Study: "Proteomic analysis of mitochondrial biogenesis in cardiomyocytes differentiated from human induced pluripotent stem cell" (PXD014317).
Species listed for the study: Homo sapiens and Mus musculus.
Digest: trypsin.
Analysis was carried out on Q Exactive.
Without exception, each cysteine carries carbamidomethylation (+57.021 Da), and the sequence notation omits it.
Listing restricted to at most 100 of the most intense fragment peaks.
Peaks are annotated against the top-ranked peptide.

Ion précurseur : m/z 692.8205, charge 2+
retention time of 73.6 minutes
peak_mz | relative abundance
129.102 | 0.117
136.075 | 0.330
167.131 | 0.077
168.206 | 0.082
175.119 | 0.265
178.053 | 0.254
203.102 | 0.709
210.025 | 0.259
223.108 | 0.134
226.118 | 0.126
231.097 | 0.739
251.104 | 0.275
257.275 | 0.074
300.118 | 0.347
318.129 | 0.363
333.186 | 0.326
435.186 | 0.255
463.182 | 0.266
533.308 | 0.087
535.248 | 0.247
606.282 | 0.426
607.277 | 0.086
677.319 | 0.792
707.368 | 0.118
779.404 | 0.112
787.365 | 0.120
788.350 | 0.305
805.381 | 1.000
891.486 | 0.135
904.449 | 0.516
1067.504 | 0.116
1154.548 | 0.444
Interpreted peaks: 175.12 (y1 +R), 333.19 (y3 +AS), 535.25 (y5 +SD), 606.28 (y6 +A), 677.32 (y7 +A), 805.38 (y8 +Q), 904.45 (y9 +V), 1067.50 (y10 +Y), 1154.55 (y11 +S), 231.10 (b2 +TE), 318.13 (b3 +S), 787.37 (y8-H2O), 788.35 (y8-NH3), 300.12 (b3-H2O), 463.18 (b4-H2O), 203.10 (a2), 223.11 (SY-CO internal), 251.10 (SY internal), 136.08 (immonium Y)
Matches:
  TESYVQAASDASR - 99%
Modified residues: none; Elemental formula: C56H89N17O24; Precursor mass error: -0.1 ppm; Explained intensity: 81%; Protein: Protein unc-45 homolog B (UNC45B, Q8IWX7); Taxon: Homo sapiens; Measured neutral mass: 1383.626 Da